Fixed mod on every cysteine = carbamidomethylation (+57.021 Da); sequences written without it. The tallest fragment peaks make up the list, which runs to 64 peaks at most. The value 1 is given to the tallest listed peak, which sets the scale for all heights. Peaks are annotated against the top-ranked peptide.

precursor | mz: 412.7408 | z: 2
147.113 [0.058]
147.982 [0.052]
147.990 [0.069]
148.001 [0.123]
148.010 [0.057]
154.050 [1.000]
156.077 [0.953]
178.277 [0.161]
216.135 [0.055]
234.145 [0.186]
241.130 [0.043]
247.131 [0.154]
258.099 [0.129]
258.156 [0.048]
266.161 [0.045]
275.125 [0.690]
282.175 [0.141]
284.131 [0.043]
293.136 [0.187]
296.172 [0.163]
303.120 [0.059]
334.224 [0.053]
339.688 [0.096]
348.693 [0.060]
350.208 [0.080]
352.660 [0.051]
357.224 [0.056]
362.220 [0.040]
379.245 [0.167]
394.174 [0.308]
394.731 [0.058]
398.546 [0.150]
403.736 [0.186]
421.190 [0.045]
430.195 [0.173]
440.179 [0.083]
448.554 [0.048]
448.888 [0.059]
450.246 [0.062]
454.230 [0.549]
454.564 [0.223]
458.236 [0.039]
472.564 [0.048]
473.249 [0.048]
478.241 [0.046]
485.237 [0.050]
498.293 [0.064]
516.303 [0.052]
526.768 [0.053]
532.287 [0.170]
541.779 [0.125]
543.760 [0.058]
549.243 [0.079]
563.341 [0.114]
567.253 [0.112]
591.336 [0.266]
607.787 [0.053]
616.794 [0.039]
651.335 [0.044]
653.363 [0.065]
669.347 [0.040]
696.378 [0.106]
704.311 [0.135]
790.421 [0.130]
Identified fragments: 147.113 (y1) | 234.145 (y2) | 362.220 (y6^2) | 258.156 (b2) | 357.224 (b3) | 591.336 (b5) | 296.172 (b5^2) | 339.688 (b6^2) | 216.135 (y2-18) | 450.246 (y4-18) | 241.130 (b2-17) | 563.341 (a5) | 403.736 (precursor-18^2)
Candidate peptides:
  TRVPHSK - 0.90
Modifications: none
Elemental formula: C35H61N13O10
Calculated mass: 823.4664 Da
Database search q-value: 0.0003
Protein match: Cyclin-T1 (CCNT1, O60563)
Location: 632-638
Species: Homo sapiens

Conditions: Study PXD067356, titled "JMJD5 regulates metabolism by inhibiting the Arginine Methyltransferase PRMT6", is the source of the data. Species in the dataset: Homo sapiens and Mus musculus. Recorded for this sample: genotype: JMJD5 catalytically dead mutant. Digest: trypsin. Spectra from Orbitrap Fusion Lumos, fragmentation method HCD.